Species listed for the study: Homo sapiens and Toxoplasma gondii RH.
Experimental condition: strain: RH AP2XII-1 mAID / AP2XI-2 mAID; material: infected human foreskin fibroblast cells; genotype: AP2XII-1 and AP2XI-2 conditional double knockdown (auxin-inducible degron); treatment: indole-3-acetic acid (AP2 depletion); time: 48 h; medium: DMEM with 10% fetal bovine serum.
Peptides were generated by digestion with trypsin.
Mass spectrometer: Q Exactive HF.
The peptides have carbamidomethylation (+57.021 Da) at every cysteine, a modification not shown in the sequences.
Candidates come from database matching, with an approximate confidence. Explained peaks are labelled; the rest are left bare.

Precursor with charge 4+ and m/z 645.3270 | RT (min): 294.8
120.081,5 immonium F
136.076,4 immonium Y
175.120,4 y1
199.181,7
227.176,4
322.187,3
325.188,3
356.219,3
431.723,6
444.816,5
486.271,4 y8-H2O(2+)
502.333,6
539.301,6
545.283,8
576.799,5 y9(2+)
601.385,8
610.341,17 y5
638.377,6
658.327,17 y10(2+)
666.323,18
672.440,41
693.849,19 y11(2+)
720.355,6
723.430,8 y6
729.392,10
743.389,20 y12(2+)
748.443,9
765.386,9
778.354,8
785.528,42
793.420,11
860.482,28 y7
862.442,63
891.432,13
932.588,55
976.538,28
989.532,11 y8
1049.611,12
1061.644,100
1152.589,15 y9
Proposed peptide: VTEGPFFSEVVAYYEHIHQAVR
Est. probability: 0.90
Modifications: none | Error: +5.3 ppm | Bonds covered: 9 of 21 | Source protein: Alpha-mannosidase 2x (MAN2A2, P49641) | Protein positions: 835-856 | Neutral mass: 2577.279 Da